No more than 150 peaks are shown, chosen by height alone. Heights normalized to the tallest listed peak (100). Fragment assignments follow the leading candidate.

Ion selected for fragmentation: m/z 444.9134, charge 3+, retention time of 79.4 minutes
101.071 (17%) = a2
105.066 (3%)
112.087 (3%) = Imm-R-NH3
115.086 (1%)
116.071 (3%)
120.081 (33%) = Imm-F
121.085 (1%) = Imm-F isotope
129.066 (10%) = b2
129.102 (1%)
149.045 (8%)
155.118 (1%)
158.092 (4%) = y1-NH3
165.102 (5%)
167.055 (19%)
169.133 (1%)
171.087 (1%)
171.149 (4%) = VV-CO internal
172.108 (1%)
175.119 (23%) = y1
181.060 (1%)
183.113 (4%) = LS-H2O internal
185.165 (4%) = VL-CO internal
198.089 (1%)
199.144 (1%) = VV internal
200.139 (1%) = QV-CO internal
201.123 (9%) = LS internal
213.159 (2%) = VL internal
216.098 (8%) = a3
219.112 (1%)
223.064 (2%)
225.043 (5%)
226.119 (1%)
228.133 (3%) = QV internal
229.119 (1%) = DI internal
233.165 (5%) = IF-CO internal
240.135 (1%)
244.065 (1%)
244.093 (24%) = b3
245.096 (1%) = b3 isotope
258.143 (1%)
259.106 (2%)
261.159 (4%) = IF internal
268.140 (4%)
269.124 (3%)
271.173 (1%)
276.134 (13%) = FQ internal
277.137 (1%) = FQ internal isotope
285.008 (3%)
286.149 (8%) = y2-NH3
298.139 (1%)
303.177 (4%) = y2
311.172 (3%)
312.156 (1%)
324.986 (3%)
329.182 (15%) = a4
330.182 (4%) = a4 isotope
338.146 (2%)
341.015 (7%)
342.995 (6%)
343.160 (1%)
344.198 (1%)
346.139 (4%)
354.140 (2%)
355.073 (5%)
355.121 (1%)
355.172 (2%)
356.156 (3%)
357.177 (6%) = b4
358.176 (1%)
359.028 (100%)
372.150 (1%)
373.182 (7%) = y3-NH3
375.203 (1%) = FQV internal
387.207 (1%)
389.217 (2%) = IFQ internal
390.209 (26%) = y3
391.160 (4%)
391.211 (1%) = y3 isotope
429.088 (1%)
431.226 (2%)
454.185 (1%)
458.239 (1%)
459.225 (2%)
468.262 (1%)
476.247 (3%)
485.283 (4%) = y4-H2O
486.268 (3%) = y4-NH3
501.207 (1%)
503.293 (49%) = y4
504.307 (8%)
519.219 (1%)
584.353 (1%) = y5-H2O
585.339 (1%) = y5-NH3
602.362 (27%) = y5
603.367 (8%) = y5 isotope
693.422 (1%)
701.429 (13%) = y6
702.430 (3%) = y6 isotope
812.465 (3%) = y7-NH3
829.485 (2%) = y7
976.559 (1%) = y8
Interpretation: AGDIFQVVLSQR
Estimated confidence: 99%
Chemical formula: C59H97N17O18 | Precursor mass error: -1.0 ppm | Explained intensity: 60% | Bond coverage: 10 of 11 | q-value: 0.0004 | Observed mass: 1331.718 Da

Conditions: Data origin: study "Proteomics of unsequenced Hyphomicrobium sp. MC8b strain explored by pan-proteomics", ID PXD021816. The sample was obtained from Hyphomicrobium sp. MC8b. Recorded for this sample: strain: MC8b; material: cells; medium: mineral minimal medium; time: exponential phase; genome: PRJEB40967. Digestion enzyme: trypsin. The data come from Q Exactive HF.